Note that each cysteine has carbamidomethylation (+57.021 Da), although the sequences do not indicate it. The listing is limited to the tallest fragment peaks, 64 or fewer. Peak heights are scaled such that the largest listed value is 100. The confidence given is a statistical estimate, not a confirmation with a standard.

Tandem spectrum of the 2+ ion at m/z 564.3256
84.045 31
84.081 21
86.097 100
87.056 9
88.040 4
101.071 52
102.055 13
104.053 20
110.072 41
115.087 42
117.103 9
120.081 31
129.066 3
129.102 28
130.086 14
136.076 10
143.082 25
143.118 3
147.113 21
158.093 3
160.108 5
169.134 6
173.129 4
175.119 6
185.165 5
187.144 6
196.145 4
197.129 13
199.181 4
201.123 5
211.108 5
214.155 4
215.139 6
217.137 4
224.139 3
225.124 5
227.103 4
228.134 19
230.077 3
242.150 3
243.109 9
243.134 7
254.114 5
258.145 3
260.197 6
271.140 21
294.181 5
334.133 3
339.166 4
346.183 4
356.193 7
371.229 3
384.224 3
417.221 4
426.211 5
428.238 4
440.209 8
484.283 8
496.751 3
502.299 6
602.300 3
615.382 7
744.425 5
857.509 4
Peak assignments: y(1) (147.113) | y(2) (260.197) | y(4) (502.299) | y(5) (615.382) | y(6) (744.425) | y(7) (857.509) | b(1) (143.082) | b(2) (271.140) | b(3) (384.224) | y(1)-H2O (129.102) | y(1)-NH3 (130.086) | y(3)-NH3 (371.229) | y(8)-H2O++ (484.283) | b(2)-NH3 (254.114) | a(1) (115.087) | internal LNQ (356.193) | imm(E-H2O) (84.045) | imm(K-NH3) (84.081) | imm(L/I) (86.097) | imm(N) (87.056) | imm(Q) (101.071) | imm(E) (102.055)
First choice: (carb)-VQLELNQIK
Reliability: 90%
Modifications: carbamylation on the N-terminus; Elemental formula: C49H86N14O16; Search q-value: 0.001; Neutral mass: 1126.637 Da; Order not shown by the fragments: N6-Q7

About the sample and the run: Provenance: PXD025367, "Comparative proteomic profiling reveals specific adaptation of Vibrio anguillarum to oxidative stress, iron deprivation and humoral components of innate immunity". Experimental condition: organism: Vibrio anguillarum. Digestion was done with trypsin. Fragment spectra were generated by HCD and measured on Q Exactive.